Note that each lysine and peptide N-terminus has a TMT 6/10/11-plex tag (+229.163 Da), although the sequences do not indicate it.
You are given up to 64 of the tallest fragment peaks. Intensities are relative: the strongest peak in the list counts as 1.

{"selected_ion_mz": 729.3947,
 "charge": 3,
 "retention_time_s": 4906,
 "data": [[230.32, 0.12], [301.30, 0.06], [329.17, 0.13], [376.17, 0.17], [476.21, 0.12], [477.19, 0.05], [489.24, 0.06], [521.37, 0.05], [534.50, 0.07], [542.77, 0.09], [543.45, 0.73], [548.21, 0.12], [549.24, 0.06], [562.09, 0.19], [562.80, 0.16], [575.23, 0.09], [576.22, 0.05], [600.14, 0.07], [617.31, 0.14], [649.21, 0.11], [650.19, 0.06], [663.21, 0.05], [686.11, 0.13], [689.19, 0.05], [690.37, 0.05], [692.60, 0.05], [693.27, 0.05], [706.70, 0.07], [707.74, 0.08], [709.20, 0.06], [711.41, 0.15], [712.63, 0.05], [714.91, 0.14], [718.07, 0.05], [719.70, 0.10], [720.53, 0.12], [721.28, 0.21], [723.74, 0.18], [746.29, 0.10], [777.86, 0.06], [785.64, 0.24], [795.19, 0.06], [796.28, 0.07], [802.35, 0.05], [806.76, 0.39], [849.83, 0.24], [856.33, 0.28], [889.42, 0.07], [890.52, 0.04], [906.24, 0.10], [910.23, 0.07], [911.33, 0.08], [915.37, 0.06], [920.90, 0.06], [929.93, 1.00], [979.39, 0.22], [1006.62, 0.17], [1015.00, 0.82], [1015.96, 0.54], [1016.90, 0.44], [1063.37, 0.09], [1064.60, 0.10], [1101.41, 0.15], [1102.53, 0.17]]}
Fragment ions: y1 +K = 376.17, y2 +I = 489.24, y3 +Q = 617.31, y4 +E = 746.29, y7++ +TSE(+21.98) = 543.45, y9++ +PD = 649.21, y10++ +S = 693.27, y12++ +GL = 777.86, y13++ +G = 806.76, y14++ +V = 856.33, y15++ +F = 929.93, b1 +V = 329.17, b2 +F = 476.21, b3 +V = 575.23, b5 +GG = 689.19, b6 +L = 802.35, b7 +S = 889.42, b9 +PD = 1101.41, b12++ +TSE(+21.98) = 721.28, b13++ +E = 785.64, b14++ +Q = 849.83, b15++ +I = 906.24, b2 13C = 477.19, b7 13C = 890.52
Assignment: VFVGGLSPDTSEEQIK, carrying a sodium ion in place of a proton (+21.982 Da) at an undetermined site [90%]
Source protein: Heterogeneous nuclear ribonucleoprotein D-like (HNRNPDL, O14979)
Neutral mass: 2185.162 Da

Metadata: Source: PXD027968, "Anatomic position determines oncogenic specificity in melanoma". Source species: Homo sapiens. Sample details: strain: WM3918; material: melanoma cells; genotype: CRKL overexpression; extract: anti-V5 immunoprecipitation; multiplexed groups: V5-tagged CRKL bait (6 replicates) and untagged CRKL control (5 replicates). Proteins were subjected to digestion with trypsin. The instrument in this experiment was Orbitrap Fusion Lumos; ions were fragmented by CID. Expect fragment mass errors of up to 0.5 m/z.